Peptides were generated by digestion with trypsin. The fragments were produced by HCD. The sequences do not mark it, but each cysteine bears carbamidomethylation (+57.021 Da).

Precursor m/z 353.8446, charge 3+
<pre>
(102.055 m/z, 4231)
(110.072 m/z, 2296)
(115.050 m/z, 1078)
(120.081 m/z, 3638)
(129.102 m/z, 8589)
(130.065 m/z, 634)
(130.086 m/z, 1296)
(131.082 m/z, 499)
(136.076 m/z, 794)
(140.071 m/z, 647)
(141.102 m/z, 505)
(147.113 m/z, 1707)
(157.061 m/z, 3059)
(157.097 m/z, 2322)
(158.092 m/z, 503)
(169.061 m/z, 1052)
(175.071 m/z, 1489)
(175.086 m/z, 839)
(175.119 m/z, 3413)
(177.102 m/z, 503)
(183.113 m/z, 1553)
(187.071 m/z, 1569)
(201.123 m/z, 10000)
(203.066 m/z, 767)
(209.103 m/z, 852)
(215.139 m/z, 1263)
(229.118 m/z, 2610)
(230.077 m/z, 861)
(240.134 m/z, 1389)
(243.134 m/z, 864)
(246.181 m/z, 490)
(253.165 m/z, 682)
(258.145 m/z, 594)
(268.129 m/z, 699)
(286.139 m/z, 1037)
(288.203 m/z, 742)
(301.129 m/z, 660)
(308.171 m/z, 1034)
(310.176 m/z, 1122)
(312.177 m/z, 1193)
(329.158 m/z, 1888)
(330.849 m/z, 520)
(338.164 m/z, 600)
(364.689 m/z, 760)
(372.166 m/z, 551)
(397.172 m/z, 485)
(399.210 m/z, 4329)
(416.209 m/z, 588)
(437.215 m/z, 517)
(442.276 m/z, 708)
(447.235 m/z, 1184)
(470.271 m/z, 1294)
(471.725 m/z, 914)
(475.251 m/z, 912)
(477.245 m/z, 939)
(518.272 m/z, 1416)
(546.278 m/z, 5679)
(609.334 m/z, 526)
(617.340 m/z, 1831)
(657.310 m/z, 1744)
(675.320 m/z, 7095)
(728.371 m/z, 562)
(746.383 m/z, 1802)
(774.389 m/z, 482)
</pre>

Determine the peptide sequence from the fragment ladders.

Precursor m/z 353.8446, charge 3+, neutral mass 1058.512 Da.

y ions: C-terminus first, starting mass water plus a proton (19.018):
y1 175.119: +156.101 = R
y2 312.177: +137.058 = H
y3 399.210: +87.033 = S
y4 546.278: +147.068 = F
y5 675.320: +129.042 = E
y6 774.389: +99.069 = V
Last y ion to MH+: 285.13 = a gap, perhaps E + R, or V + W

The b-ion series, read from the N-terminus, with a start of 1.007 (one proton):
b2 229.118: +228.111 = a gap, perhaps D + L/I, or E + V, or M + P
b3 286.139: +57.021 = G

Sequence with mass gaps: <gap 228.111>GVEFSHR.

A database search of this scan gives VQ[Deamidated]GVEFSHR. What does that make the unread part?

The gap of 228.111 is VQ[Deamidated], calculated 228.111.
The peptide's calculated mass is 1058.515 Da.

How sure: confident
Peak assignments:
102.055 → E immonium
110.072 → H immonium
120.081 → F immonium
129.102 → GV-CO internal
157.097 → GV internal
158.092 → y1-NH3
175.119 → y1
187.071 → Q[Deamidated]G internal
201.123 → a2
229.118 → b2
258.145 → a3
268.129 → b3-H2O
286.139 → b3
312.177 → y2
329.158 → y5-H2O++
338.164 → y5++
372.166 → FSH internal
399.210 → y3
416.209 → y7++
471.725 → y8-H2O++
546.278 → y4
657.310 → y5-H2O
675.320 → y5
774.389 → y6